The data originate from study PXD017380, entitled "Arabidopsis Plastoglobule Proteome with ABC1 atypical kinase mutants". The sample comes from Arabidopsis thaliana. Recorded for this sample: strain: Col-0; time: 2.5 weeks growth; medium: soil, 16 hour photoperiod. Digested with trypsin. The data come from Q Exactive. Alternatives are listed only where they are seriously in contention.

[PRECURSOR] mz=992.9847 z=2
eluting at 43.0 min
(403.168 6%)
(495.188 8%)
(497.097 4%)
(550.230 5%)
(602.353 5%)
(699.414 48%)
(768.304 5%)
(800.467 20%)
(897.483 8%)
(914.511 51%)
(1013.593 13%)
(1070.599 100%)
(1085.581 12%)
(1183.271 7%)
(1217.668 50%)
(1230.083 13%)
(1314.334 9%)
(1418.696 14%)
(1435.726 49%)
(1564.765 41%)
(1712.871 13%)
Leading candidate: WSFEW(+31.99)FGVNTPGSLAVR (90%)
Mods: dioxidation on W5
Molecular formula: C93H129N23O26
Precursor error: +3.5 ppm
Share of listed intensity explained: 86%
Bond coverage: 9 of 16
Neutral mass: 1983.955 Da
Order not fixed by the main ion series: W1-F3, G12-R17
Peaks accounted for:
602.353 y6
699.414 y7
800.467 y8
914.511 y9
1013.593 y10
1070.599 y11
1217.668 y12
1435.726 y13
1564.765 y14
550.230 b4
768.304 b5
897.483 y9-NH3
1418.696 y13-NH3
495.188 internal FEW(+31.99)